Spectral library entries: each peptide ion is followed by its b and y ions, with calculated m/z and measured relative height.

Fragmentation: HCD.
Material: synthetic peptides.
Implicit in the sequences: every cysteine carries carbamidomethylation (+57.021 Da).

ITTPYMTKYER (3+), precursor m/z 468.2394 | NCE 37
1087.524|42.0 "y8"
990.471|71.0 "y7"
827.408|100.0 "y6"
707.343|7.0 "b6"
696.367|79.0 "y5"
614.800|2.0 "b10^2+"
595.320|31.0 "y4"
594.790|4.0 "y9^2+"
544.266|33.0 "y8^2+"
495.739|21.0 "y7^2+"
467.225|35.0 "y3"
414.208|12.0 "y6^2+"
348.687|6.0 "y5^2+"
304.162|8.0 "y2"
215.139|17.0 "b2"
175.119|46.0 "y1"

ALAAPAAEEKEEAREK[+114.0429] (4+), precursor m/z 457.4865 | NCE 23
786.387|1.0 "y13^2+"
750.868|24.0 "y12^2+"
702.342|5.0 "y11^2+"
666.823|5.0 "y10^2+"
548.273|3.0 "y14^3+"
524.594|10.0 "y13^3+"
500.914|100.0 "y12^3+"
327.203|2.0 "b4"
256.166|5.0 "b3"
185.128|14.0 "b2"

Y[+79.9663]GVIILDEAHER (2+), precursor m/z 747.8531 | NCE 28
1095.579|28.0 "y9"
982.495|100.0 "y8"
869.411|94.0 "y7"
756.327|42.0 "y6"
739.379|5.0 "b6"
641.300|18.0 "y5"
626.295|21.0 "b5"
597.828|5.0 "y10^2+"
548.293|28.0 "y9^2+"
513.211|38.0 "b4"
512.258|11.0 "y4"
491.751|6.0 "y8^2+"
441.220|6.0 "y3"
435.209|4.0 "y7^2+"
400.127|65.0 "b3"
304.162|6.0 "y2"
301.058|9.0 "b2"
175.119|6.0 "y1"

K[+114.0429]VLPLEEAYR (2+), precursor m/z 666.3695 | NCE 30
1089.594|8.0 "y9"
990.525|58.0 "y8"
877.441|100.0 "y7"
780.389|3.0 "y6"
538.262|6.0 "y4"
495.766|4.0 "y8^2+"
455.298|33.0 "b3"
439.224|5.0 "y7^2+"
409.219|4.0 "y3"
342.214|14.0 "b2"
338.182|2.0 "y2"
175.119|3.0 "y1"